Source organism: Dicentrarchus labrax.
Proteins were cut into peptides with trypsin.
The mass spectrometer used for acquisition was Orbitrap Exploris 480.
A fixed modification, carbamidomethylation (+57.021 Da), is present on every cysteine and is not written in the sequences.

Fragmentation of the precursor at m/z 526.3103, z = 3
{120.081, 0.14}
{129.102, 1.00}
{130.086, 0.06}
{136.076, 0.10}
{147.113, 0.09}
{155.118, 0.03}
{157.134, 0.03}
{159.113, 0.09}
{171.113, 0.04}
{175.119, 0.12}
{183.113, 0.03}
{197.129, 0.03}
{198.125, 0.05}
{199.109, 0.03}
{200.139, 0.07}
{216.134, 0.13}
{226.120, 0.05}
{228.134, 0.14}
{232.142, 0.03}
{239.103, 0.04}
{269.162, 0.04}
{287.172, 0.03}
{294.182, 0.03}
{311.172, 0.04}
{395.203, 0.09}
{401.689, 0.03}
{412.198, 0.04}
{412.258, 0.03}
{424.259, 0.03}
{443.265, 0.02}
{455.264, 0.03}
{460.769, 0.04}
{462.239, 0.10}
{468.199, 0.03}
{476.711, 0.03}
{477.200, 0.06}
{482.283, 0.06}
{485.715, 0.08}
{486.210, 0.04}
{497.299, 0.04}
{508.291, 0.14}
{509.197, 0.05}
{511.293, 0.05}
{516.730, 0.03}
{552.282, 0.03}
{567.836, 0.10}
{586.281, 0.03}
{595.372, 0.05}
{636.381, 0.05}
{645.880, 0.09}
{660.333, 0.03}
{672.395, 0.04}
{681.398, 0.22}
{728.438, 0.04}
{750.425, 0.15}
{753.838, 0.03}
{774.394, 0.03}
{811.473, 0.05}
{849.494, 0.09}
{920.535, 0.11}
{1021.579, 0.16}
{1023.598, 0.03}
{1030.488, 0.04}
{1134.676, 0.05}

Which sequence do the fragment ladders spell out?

For the precursor at m/z 526.3103 in charge state 3+, the neutral mass is 1575.909 Da.

y series, reading in from the C-terminus, initial value water plus a proton (19.018):
y1 175.119: +156.101 = R
y2 232.142: +57.023 = G
y3 395.203: +163.061 = Y
y4 508.291: +113.088 = L/I
y5 636.381: +128.090 = K
y6 750.425: +114.044 = N
y7 849.494: +99.069 = V
y8 920.535: +71.041 = A
y9 1021.579: +101.044 = T
Intact peptide (MH+) less the final y ion: 555.34 = a gap of unknown composition

b ladder from the N-terminus, baseline proton = 1.007:
b2 216.134: +215.127 = possibly K + S (order not shown)
b3 287.172: +71.038 = A
b(n) 443.265: +156.093 = possibly R, or G + V (order not shown)
b(n) 728.438: +285.173 = a gap of unknown composition

b 443.265 plus y 1021.579 differs from the neutral mass plus two protons by 113.08 = L/I

The steps fix <215.127>A<156.093>LTAVNKLYGR, where a mass stands for residues that they leave open. L is written for L/I.

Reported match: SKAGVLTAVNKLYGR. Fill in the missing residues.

215.127 Da is SK, whose residues add up to 215.127.
156.093 Da is GV, whose residues add up to 156.090.
The peptide's calculated mass is 1575.910 Da.

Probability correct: 0.99
Peaks accounted for: 681.40 (y(13)++) | 1021.58 (y(9)) | 750.43 (y(6)) | 228.13 (AGV internal) | 508.29 (y(4)) | 216.13 (b(2)) | 175.12 (y(1)) | 920.54 (y(8)) | 136.08 (Imm-Y) | 567.84 (y(10)++) | 849.49 (y(7)) | 395.20 (y(3)) | 645.88 (y(12)++) | 200.14 (KA internal) | 636.38 (y(5)) | 511.29 (y(9)++) | 198.13 (b(2)-H2O) | 672.40 (y(13)-H2O++) | 171.11 (AV internal) | 269.16 (b(3)-H2O) | 728.44 (b(8)) | 497.30 (y(14)+++) | 460.77 (y(8)++) | 199.11 (b(2)-NH3) | 232.14 (y(2)) | 287.17 (b(3)) | 443.27 (b(5))